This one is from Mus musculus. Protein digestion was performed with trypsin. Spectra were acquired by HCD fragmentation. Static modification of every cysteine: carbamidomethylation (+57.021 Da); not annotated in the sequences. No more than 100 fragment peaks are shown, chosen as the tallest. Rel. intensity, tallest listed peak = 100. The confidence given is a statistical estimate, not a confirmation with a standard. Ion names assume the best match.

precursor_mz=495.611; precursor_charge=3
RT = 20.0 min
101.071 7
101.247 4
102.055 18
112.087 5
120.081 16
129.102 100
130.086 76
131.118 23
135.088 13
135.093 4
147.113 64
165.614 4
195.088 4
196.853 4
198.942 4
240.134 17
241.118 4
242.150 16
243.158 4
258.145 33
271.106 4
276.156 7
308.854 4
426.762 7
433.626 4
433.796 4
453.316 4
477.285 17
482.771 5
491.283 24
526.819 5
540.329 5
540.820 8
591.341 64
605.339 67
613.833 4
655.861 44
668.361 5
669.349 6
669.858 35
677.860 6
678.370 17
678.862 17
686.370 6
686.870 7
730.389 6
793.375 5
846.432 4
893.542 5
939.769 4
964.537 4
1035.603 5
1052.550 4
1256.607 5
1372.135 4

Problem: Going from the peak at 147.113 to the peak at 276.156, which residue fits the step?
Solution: The two peaks differ by 129.043; this matches glutamate (E), residue mass 129.043.

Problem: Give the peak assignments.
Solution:
147.113	y(1) +K
276.156	y(2) +E
846.432	y(7)
686.370	y(11)++
242.150	b(2) +LQ
426.762	b(7)++
491.283	b(8)++ +E
540.820	b(9)++ +V
605.339	b(10)++ +E
669.858	b(11)++ +E
129.102	y(1)-H2O
130.086	y(1)-NH3
258.145	y(2)-H2O
613.833	y(10)-NH3++
677.860	y(11)-NH3++
964.537	b(8)-NH3
482.771	b(8)-NH3++
101.071	Imm-Q
102.055	Imm-E
112.087	Imm-R-NH3
686.870	y(11)++ isotope

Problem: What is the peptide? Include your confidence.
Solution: {"LQQRLGREVEEK": 0.99}

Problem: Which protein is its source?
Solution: Lon protease homolog, mitochondrial (Lonp1, Q8CGK3), residues 364 to 375.

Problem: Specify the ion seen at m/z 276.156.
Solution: The m/z 276.156 peak is y(2), meaning the last 2 residues (EK), charge 1+.

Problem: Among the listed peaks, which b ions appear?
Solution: b2, b7, b8, b9, b10 and b11.